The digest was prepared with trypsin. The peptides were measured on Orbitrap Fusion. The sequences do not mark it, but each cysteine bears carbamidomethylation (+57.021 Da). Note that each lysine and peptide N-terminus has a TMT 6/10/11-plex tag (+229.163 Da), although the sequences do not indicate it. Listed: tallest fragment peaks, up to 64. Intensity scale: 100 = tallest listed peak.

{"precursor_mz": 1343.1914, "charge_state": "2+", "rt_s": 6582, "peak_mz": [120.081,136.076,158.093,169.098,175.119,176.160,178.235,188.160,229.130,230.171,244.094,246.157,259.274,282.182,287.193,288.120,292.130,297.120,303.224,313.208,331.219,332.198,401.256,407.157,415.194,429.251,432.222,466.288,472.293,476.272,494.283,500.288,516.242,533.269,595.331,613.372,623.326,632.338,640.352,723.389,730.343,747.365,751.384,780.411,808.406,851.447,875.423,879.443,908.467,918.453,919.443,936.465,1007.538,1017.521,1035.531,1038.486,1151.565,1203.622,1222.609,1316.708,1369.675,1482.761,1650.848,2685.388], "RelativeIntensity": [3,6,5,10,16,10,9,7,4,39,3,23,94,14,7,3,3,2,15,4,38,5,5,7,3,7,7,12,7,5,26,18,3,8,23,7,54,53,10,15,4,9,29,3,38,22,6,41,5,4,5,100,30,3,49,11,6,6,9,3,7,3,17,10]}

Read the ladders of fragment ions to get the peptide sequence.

The uncharged mass of the precursor at m/z 1343.1914 (2+) is 2684.368 Da.

The y ladder begins at 19.018 (water plus a proton) and is read from the C-terminus:
y1 175.119: +156.101 = R
y2 246.157: +71.038 = A
y ion 432.222: +186.065 = a gap, perhaps W, or A + D, or E + G
y ion 533.269: +101.047 = T
y ion 632.338: +99.069 = V
y ion 747.365: +115.027 = D
y ion 875.423: +128.058 = Q
y ion 1038.486: +163.063 = Y
y ion 1151.565: +113.079 = L/I
y ion 1222.609: +71.044 = A
y ion 1369.675: +147.066 = F
y ion 1482.761: +113.086 = L/I
y ion 1650.848: +168.087 = a gap, perhaps A + P
Gap from the last y ion to MH+: 1034.53 = an unassigned stretch

b ladder, starting at 1.007 for a proton, read from the N-terminus:
b1 331.219: +330.212 = T with the terminal +229.16
b2 494.283: +163.064 = Y
b3 623.326: +129.043 = E
b4 751.384: +128.058 = Q
b5 808.406: +57.022 = G
b6 879.443: +71.037 = A
b7 936.465: +57.022 = G
b8 1035.531: +99.066 = V
b10 1203.622: +168.091 = a gap, perhaps A + P
b11 1316.708: +113.086 = L/I

The steps fix TYEQGAGV<gap 168.091>LFALYQDVT<gap 186.065>AR, where a mass stands for residues that they leave open. L stands for leucine or isoleucine, which have the same mass.

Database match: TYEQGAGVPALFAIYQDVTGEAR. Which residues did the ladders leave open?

168.091 Da is PA, whose residues add up to 168.090.
186.065 Da is GE, whose residues add up to 186.064.
The whole peptide comes to 2684.365 Da, against 2684.368 measured.

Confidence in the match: 99%
Peaks accounted for:
b7 936.465
b3 623.326
y6 632.338
b8 1035.531
b6 879.443
cleaved tag 230.171
b5 808.406
b1 331.219
a8 1007.538
b4 751.384
b2 494.283
y2 246.157
a3 595.331
a6 851.447
int(PALFA) 500.288
y15 1650.848
y1 175.119
a1 303.224
a4 723.389
int(PAL) 282.182
a2 466.288
y9 1038.486
int(PA) 169.098
p 2685.388
y7 747.365
y11 1222.609
y5 533.269
int(PALF) 429.251
y12 1369.675
int(PALFAI) 613.372
y4 432.222
int(YQD) 407.157
y8 875.423
imm(Y) 136.076
b10 1203.622
y10 1151.565
int(ALF) 332.198
a7 908.467
b7-NH3 919.443
b2-H2O 476.272
y1-NH3 158.093
y2-NH3 229.130
b7-H2O 918.453
y7-NH3 730.343
a5 780.411
int(QD) 244.094
int(YQ) 292.130
b8-H2O 1017.521
imm(F) 120.081
int(TGE) 288.120
y5-NH3 516.242
y4-NH3 415.194
b11 1316.708
y13 1482.761